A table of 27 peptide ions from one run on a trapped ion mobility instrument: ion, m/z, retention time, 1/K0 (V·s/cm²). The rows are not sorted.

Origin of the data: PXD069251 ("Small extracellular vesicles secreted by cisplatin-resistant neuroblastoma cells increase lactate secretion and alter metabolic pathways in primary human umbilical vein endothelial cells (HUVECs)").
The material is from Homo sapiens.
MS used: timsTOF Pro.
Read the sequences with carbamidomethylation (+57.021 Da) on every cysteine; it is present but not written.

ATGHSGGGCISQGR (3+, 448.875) RT 8.6 min; 1/K0 = 0.750
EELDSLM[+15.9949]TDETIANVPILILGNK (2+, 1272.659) RT 56.5 min; 1/K0 = 1.382
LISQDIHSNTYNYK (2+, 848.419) RT 18.7 min; 1/K0 = 1.114
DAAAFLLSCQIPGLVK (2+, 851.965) RT 51.9 min; 1/K0 = 1.137
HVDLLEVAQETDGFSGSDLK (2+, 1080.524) RT 41.0 min; 1/K0 = 1.210
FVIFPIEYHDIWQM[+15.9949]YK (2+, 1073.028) RT 51.0 min; 1/K0 = 1.305
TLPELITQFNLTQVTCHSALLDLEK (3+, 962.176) RT 55.8 min; 1/K0 = 1.058
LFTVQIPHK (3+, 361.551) RT 27.4 min; 1/K0 = 0.716
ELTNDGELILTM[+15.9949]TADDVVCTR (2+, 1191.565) RT 46.4 min; 1/K0 = 1.274
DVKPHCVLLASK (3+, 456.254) RT 15.5 min; 1/K0 = 0.802
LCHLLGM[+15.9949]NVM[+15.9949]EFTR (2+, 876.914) RT 28.5 min; 1/K0 = 1.095
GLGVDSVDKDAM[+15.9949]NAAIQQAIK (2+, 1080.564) RT 31.2 min; 1/K0 = 1.250
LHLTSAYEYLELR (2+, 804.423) RT 38.0 min; 1/K0 = 1.082
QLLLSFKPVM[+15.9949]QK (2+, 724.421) RT 30.9 min; 1/K0 = 1.063
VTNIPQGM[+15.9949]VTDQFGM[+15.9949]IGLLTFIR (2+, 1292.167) RT 56.8 min; 1/K0 = 1.372
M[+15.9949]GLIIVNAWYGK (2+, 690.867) RT 43.1 min; 1/K0 = 0.976
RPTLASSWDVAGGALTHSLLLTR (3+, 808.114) RT 44.7 min; 1/K0 = 1.079
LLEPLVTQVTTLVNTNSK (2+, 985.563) RT 50.4 min; 1/K0 = 1.204
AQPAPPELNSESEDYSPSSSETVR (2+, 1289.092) RT 26.4 min; 1/K0 = 1.260
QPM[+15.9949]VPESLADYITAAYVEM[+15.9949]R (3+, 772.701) RT 50.8 min; 1/K0 = 1.029
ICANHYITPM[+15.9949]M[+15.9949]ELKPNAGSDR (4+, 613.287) RT 19.5 min; 1/K0 = 0.894
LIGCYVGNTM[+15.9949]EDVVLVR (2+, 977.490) RT 37.9 min; 1/K0 = 1.170
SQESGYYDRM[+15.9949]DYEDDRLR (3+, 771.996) RT 17.6 min; 1/K0 = 0.919
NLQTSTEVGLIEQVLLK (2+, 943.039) RT 56.1 min; 1/K0 = 1.167
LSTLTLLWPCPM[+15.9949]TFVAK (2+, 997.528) RT 54.4 min; 1/K0 = 1.198
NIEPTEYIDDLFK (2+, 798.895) RT 51.2 min; 1/K0 = 1.068
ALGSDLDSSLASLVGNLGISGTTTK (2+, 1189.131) RT 57.3 min; 1/K0 = 1.336